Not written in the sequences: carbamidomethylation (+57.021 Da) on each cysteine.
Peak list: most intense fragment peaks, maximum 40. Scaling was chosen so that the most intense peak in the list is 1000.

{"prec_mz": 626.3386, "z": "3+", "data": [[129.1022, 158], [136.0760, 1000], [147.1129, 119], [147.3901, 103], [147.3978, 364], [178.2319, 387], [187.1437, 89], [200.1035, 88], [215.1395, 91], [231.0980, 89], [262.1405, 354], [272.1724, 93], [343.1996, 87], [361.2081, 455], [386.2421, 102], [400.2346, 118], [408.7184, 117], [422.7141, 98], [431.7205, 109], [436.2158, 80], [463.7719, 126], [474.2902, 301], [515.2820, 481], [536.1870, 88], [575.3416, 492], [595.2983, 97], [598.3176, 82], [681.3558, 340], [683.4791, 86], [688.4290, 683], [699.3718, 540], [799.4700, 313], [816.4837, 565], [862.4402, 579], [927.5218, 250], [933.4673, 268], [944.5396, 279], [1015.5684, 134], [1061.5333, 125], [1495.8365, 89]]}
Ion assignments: 129.1022 = y1-H2O | 136.0760 = imm Y | 147.1129 = y1 | 187.1437 = int(LT-CO) | 200.1035 = int(AQ) | 215.1395 = int(LT) | 262.1405 = y2 | 343.1996 = y3-H2O | 361.2081 = y3 | 386.2421 = b4 | 400.2346 = y7-NH3^2 | 422.7141 = b8-H2O^2 | 431.7205 = b8^2 | 463.7719 = y8-H2O^2 | 474.2902 = y4 | 515.2820 = b5 | 575.3416 = y5 | 595.2983 = b11^2 | 681.3558 = b7-H2O | 688.4290 = y6 | 699.3718 = b7 | 799.4700 = y7-NH3 | 816.4837 = y7 | 862.4402 = b8 | 927.5218 = y8-NH3 | 933.4673 = b9 | 944.5396 = y8 | 1015.5684 = y9 | 1061.5333 = b10
Best candidate: TGKVEPSYAQQLTIVDK
How sure: confident
Mass error: -0.1 ppm | Share of listed intensity explained: 84% | Bonds covered: 12 of 16 | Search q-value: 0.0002 | Source protein: Protein 4.1 homolog isoform X1 (LOC113494423, A0A7E5VJS5) | Residues: 1985-2001 | Protein's organism: Trichoplusia ni | Neutral mass: 1875.994 Da

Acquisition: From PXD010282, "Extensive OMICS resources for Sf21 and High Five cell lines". The study's record names Spodoptera frugiperda and Trichoplusia ni. Recorded for this sample: strain: High Five; material: cells; extract: tryptic peptides, high pH reversed-phase prefractionated; method: MaxQuant Andromeda peak list, HCD FTMS. The proteins were cleaved with trypsin. Processing: isotope clusters collapsed and converted to charge 1; other peaks left as measured.